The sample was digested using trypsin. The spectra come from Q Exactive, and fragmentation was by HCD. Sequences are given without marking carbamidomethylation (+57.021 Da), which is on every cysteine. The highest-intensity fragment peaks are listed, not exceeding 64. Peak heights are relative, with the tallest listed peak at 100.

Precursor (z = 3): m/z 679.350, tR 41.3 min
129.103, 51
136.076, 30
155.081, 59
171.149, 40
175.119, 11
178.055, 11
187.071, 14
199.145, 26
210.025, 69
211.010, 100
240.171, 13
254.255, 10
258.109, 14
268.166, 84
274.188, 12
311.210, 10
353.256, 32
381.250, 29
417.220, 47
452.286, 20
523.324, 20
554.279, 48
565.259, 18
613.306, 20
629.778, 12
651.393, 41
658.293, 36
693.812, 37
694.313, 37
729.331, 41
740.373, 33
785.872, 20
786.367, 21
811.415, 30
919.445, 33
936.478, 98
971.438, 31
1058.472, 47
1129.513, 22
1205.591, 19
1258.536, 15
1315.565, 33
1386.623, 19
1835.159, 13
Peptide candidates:
- VVPGLLAAGEASCASVHGANR: 0.99
Modifications: only the fixed ones
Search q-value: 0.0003
Order not shown by the fragments: P3-L5, S15-V16, G18-N20
Assignments: {"int. PG": 155.081, "a2": 171.149, "y1": 175.119, "int. GE": 187.071, "b2": 199.145, "int. AGE": 258.109, "int. PGL": 268.166, "int. PGLL": 381.250, "y4": 417.220, "int. PGLLA": 452.286, "int. PGLLAA": 523.324, "y5": 554.279, "y11^2": 565.259, "y19^3": 613.306, "y12^2": 629.778, "y13^2": 658.293, "y14^2": 693.812, "y14^2 13C": 694.313, "y15^2": 729.331, "y7": 740.373, "y16^2": 785.872, "y16^2 13C": 786.367, "y8": 811.415, "y19^2": 919.445, "y9": 971.438, "y10": 1058.472, "y11": 1129.513, "y12": 1258.536, "y13": 1315.565, "y14": 1386.623}